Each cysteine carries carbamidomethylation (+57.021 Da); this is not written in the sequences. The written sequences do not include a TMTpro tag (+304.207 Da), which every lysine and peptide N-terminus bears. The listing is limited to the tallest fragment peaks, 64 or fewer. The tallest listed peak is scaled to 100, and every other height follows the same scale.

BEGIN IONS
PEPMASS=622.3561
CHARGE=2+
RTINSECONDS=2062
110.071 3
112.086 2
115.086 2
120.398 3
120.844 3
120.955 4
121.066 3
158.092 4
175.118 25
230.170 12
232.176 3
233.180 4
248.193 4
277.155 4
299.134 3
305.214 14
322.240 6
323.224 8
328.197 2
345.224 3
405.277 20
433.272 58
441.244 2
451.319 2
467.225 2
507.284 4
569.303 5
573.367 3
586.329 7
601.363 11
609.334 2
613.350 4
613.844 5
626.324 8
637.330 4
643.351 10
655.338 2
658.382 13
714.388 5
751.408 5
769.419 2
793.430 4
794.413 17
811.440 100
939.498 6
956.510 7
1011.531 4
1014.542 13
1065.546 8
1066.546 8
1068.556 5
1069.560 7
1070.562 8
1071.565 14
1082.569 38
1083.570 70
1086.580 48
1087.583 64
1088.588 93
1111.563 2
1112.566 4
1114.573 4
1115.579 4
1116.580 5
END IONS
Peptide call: QPAGPGSGIR (0.99)
Elemental formula: C47[13C]7H91N15[15N]2O16 | Error: -2.3 ppm | Matched intensity: 41% | Bond coverage: 7 of 9 | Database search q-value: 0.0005 | Taxon: Homo sapiens | Measured neutral mass: 1242.698 Da | Order taken from the database: P5-S7
Ions assigned: [(811.440, "y9"), (433.272, "b1"), (175.118, "y1"), (405.277, "a1"), (794.413, "y9-NH3"), (305.214, "cleaved tag"), (658.382, "b4"), (601.363, "b3"), (643.351, "y7"), (626.324, "y7-NH3"), (586.329, "y6"), (956.510, "b8"), (569.303, "y6-NH3"), (714.388, "y8"), (613.844, "precursor-NH3++"), (613.350, "precursor-H2O++"), (793.430, "y9-H2O"), (158.092, "y1-NH3"), (573.367, "a3"), (345.224, "y3"), (299.134, "int GPGS"), (328.197, "y3-NH3"), (467.225, "int PAGPGS"), (112.086, "immonium R-NH3")]

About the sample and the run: The biological source of the sample is Homo sapiens. Digestion protease: trypsin. Acquisition: HCD on Orbitrap Exploris 480.